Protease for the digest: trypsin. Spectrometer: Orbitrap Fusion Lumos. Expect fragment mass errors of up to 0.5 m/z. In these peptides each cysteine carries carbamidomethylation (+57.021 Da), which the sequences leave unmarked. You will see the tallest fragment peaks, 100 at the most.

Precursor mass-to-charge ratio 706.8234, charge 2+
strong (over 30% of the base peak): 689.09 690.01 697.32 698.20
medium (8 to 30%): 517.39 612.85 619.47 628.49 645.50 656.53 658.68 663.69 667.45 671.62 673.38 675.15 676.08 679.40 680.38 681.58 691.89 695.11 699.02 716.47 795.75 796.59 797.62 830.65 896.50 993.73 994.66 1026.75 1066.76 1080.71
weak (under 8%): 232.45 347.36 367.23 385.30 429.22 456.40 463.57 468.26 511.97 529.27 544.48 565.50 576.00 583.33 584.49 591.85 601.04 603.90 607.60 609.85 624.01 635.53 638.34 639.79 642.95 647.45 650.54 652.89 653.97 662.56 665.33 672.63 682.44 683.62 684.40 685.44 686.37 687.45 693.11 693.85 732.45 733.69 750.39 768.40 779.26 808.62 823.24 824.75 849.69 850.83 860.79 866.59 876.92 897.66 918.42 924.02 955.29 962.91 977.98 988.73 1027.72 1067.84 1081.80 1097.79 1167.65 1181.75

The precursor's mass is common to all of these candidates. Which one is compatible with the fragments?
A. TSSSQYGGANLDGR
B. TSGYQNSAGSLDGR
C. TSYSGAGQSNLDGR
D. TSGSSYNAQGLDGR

D, TSGSSYNAQGLDGR.

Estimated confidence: very high
Peaks accounted for: 232.45 is y2+, 347.36 is y3+, 517.39 is y5+, 645.50 is y6+, 716.47 is y7+, 830.65 is y8+, 993.73 is y9+, 1080.71 is y10+, 1167.65 is y11+, 656.53 is y13++, 583.33 is b6+, 697.32 is b7+, 768.40 is b8+, 896.50 is b9+, 1066.76 is b11+, 1181.75 is b12+, 628.49 is y6-NH3+, 565.50 is b6-H2O+, 679.40 is b7-H2O+, 750.39 is b8-H2O+, 698.20 is precursor-H2O++, 897.66 is b9+ isotope, 994.66 is y9+ isotope, 1067.84 is b11+ isotope, 1081.80 is y10+ isotope